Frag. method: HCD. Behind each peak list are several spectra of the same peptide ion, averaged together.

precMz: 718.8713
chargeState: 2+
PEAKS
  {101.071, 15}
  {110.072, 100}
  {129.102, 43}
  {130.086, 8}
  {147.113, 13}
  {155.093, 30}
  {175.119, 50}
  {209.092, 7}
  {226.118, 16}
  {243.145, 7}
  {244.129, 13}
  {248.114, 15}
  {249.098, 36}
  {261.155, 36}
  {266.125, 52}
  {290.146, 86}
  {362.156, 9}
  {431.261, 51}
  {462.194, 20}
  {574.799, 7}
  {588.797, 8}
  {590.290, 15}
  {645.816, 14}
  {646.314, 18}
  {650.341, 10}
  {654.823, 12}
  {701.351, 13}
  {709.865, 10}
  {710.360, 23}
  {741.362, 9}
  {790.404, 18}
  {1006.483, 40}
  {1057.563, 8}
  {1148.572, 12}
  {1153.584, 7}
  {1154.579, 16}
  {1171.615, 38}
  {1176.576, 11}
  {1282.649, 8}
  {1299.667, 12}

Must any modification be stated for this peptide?
None.

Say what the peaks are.
147.113 = y1 | 261.155 = y2 | 431.261 = y4 | 1171.615 = y10 | 1299.667 = y11 | 650.341 = y11++ | 266.125 = b2 | 1006.483 = b8 | 1176.576 = b10 | 588.797 = b10++ | 645.816 = b11++ | 129.102 = y1-H2O | 130.086 = y1-NH3 | 243.145 = y2-H2O | 244.129 = y2-NH3 | 1282.649 = y11-NH3 | 248.114 = b2-H2O | 249.098 = b2-NH3 | 362.156 = b3-H2O | 709.865 = parent-H2O++ | 710.360 = parent-NH3++ | 101.071 = imm. Q | 110.072 = imm. H | 646.314 = b11++ iso1

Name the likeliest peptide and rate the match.
HQNQNRIDGLNK (confidence 0.99)

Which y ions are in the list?
y1, y2, y4, y10 and y11.